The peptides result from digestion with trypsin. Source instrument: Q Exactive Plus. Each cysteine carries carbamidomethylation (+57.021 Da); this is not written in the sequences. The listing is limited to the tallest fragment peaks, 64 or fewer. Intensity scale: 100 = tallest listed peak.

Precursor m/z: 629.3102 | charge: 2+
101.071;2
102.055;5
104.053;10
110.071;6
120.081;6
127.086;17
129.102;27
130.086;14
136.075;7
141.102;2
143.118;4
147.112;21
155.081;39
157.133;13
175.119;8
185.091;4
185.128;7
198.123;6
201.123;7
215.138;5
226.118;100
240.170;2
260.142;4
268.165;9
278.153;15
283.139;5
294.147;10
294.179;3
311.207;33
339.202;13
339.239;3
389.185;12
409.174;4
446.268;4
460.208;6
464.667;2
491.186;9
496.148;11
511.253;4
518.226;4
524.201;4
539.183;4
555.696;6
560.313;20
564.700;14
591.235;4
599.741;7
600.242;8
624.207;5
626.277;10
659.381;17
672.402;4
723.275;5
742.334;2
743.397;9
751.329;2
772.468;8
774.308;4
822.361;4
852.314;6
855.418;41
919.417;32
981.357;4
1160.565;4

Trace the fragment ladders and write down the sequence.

Precursor m/z 629.3102 at 2+ works out to 1256.606 Da neutral mass.

y ladder as read from the C-terminus, with water plus a proton (19.018) as the base:
y1 147.112: +128.094 = K
y2 294.147: +147.035 = M(+15.99)
y3 409.174: +115.027 = D
y4 524.201: +115.027 = D
y6 751.329: +227.128 = tentatively A + R, or L/I + N, or Q + V, order unknown
y7 822.361: +71.032 = A
y8 919.417: +97.056 = P
y? 1160.565: +241.148 = tentatively L/I + Q, order unknown
From the last y ion to the whole peptide (MH+): 97.05 = P

b series | from N-terminus | start H+ (1.007):
b2 155.081: +154.074 = tentatively G + P, order unknown
b3 226.118: +71.037 = A
b4 339.202: +113.084 = L/I

b 155.081 plus y 1160.565 differs from the neutral mass plus two protons by 57.03 = G

That gives PGALPA<gap 227.128>DDM(ox)K; these steps do not settle the rest. Any L could be I.

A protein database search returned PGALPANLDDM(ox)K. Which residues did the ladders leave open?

NL accounts for the 227.128 gap (calc. 227.127).
The whole peptide comes to 1256.607 Da, against 1256.606 measured.

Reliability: almost certain, 99%
Labelled peaks: 104.05 -> immonium M; 127.09 -> a2; 129.10 -> y1-H2O; 130.09 -> y1-NH3; 147.11 -> y1; 155.08 -> b2; 157.13 -> int(AL-CO); 185.13 -> int(AL); 198.12 -> a3; 226.12 -> b3; 283.14 -> int(PAN); 294.15 -> y2; 311.21 -> a4; 339.20 -> b4; 409.17 -> y3; 460.21 -> y8++; 511.25 -> int(PANLD); 524.20 -> y4; 626.28 -> int(PANLDD); 751.33 -> y6; 822.36 -> y7; 855.42 -> y8-CH4SO; 919.42 -> y8; 1160.57 -> y11